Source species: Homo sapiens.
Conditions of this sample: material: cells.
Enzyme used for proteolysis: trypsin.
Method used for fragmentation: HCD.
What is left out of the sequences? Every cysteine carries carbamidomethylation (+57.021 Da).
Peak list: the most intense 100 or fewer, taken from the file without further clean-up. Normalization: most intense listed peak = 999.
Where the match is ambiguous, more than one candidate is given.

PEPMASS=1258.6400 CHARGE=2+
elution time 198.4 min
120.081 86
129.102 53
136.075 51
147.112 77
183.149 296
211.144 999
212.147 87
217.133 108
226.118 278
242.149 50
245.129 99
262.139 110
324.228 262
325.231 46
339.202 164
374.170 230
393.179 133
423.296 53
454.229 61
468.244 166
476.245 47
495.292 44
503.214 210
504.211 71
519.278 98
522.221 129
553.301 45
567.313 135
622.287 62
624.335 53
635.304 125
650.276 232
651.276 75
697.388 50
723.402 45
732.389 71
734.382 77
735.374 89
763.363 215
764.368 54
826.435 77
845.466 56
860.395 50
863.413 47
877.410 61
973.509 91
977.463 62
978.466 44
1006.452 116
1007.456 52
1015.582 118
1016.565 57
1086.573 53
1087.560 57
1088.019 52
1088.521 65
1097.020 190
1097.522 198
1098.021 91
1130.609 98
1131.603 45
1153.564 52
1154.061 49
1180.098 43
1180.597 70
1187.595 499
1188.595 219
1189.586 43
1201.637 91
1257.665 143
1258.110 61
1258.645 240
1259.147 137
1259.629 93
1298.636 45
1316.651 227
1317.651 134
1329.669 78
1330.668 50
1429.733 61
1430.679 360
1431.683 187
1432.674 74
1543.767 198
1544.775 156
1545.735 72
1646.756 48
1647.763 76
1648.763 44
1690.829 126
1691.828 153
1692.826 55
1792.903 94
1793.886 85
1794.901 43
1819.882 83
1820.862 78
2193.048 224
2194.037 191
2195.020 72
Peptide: PLIPFEEFINEPLNEVLEMDK 99%
Molecular formula: C116H178N24O36S | Theoretical neutral mass: 2515.2556 Da | Error: +3.9 ppm | Matched intensity: 67% | Taxon: Homo sapiens | Precursor neutral mass: 2515.265 Da | Order not fixed by the main ion series: P1-L2, P4-E6, P12-L13
Peak identities:
imm. F 120.081
y1-H2O+ 129.102
y1+ 147.112
a2+ 183.149
b2+ 211.144
b2+ 13C 212.147
int. PF-CO 217.133
int. PF 245.129
y2+ 262.139
b3+ 324.228
b3+ 13C 325.231
int. PFE 374.170
y3+ 393.179
int. INEP 454.229
int. PFEE 503.214
y4-H2O+ 504.211
y4+ 522.221
y5+ 635.304
int. PFEEF 650.276
int. PFEEF 13C 651.276
b6+ 697.388
y6+ 734.382
int. PFEEFI 763.363
int. PFEEFI 13C 764.368
b7+ 826.435
y7+ 863.413
b8+ 973.509
y8+ 977.463
y8+ 13C 978.466
b9+ 1086.573
y18-H2O++ 1088.019
y18-H2O++ 13C 1088.521
y18++ 1097.020
y18++ 13C 1097.522
y18++ 13C2 1098.021
y19++ 1153.564
y19++ 13C 1154.061
y10+ 1187.595
y10+ 13C 1188.595
y11-H2O+ 1298.636
y11+ 1316.651
y11+ 13C 1317.651
b11+ 1329.669
b11+ 13C 1330.668
y12+ 1430.679
y12+ 13C 1431.683
y13+ 1543.767
y13+ 13C 1544.775
y14+ 1690.829
y14+ 13C 1691.828
y14+ 13C2 1692.826
y15+ 1819.882
y18+ 2193.048
y18+ 13C 2194.037